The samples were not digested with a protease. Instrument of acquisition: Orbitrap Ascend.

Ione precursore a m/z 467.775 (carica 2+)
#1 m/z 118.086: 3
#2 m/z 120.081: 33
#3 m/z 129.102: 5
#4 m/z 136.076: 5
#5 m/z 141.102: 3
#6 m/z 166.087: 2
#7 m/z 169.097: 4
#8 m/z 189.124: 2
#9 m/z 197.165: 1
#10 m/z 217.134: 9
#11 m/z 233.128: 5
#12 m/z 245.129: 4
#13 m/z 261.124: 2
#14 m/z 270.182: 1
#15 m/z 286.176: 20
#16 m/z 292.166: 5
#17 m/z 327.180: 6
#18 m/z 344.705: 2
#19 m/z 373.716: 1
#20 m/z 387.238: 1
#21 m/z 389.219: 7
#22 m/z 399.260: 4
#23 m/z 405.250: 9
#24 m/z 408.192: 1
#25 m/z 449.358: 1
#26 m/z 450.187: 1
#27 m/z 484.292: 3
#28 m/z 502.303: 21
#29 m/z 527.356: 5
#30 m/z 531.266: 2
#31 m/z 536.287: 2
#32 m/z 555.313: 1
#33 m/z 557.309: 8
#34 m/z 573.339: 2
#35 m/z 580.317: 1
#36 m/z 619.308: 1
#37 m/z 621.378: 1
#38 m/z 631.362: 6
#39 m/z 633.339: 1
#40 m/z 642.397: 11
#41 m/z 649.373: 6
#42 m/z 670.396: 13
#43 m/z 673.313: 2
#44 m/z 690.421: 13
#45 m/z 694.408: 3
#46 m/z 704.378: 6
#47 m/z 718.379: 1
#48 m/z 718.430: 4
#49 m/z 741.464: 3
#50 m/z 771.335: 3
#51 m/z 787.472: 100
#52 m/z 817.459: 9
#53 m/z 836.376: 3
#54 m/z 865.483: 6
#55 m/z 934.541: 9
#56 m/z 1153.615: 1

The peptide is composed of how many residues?
Length: 8 residues.

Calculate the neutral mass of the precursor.
933.535 Da, found by subtracting 1.00728 from the m/z and multiplying the difference by 2.

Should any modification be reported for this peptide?
No, none.

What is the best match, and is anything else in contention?
FPYKIPAV (confidence 99%)

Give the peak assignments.
m/z 787.472: y7
m/z 120.081: imm(F)
m/z 502.303: internal PYKI
m/z 286.176: y3
m/z 670.396: internal PYKIPA
m/z 690.421: y6
m/z 405.250: internal YKI
m/z 817.459: b7
m/z 217.134: a2
m/z 934.541: precursor
m/z 389.219: internal PYK
m/z 631.362: b5-H2O
m/z 649.373: b5
m/z 292.166: internal YK
m/z 527.356: y5
m/z 233.128: internal PY-CO
m/z 136.076: imm(Y)
m/z 169.097: internal PA
m/z 245.129: b2
m/z 399.260: y4
m/z 118.086: y1
m/z 141.102: internal PA-CO
m/z 261.124: internal PY
m/z 189.124: y2
m/z 536.287: b4
m/z 373.716: b6 2+
m/z 621.378: a5
m/z 408.192: b3

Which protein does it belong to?
Cytoplasmic dynein 1 light intermediate chain 1 (DYNC1LI1, Q9Y6G9), residues 307 to 314.

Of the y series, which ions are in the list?
y1, y2, y3, y4, y5, y6 and y7.

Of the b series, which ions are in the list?
b2, b3, b4, b5, b6 and b7.

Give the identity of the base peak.
m/z: 787.472 | Ion: y7 | Description: the last 7 residues (PYKIPAV), charge 1+